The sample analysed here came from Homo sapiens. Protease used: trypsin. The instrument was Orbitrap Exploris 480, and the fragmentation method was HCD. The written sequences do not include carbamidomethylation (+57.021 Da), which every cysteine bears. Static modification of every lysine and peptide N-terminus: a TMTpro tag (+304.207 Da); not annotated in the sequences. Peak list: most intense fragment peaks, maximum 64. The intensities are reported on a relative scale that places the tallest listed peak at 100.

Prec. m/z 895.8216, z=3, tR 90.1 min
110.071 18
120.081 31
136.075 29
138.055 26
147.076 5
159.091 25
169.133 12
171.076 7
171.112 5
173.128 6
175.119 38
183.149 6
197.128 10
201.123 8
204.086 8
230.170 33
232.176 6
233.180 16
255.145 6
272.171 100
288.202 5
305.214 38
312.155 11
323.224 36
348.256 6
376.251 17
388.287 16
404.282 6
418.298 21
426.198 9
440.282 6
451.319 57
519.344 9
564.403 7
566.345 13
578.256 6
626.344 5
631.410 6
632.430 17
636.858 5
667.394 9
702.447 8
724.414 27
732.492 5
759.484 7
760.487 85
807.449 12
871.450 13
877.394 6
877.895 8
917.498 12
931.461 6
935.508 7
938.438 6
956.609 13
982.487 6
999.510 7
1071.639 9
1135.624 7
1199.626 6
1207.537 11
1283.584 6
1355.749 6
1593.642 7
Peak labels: 451.319 [y1+]; 566.345 [y2+]; 667.394 [y3+]; 724.414 [y4+]; 871.450 [y5+]; 999.510 [y6+]; 1199.626 [y8+]; 418.298 [b1+]; 519.344 [b2+]; 632.430 [b3+]; 760.487 [b4+]; 956.609 [b6+]; 1071.639 [b7+]; 807.449 [y5-CH4SO+]; 935.508 [y6-CH4SO+]; 982.487 [y6-NH3+]; 1135.624 [y8-CH4SO+]; 1355.749 [b10-H2O+]; 732.492 [a4+]; 312.155 [internal PVD]; 426.198 [internal PVDN]; 305.214 [intact tag]
Peptide candidates:
#1 LTLQPVDNSTISLQM[+15.9949]GTN[+0.9840]K: secure, 99%
Molecular formula: C103[13C]14H199N25[15N]4O39S
Monoisotopic mass: 2684.4552 Da
Explained intensity: 39%
Cleavages seen: 13 of 18
Precursor neutral mass: 2684.443 Da
Residues the ladder does not order: P5-V6, N8-I11, S12-L13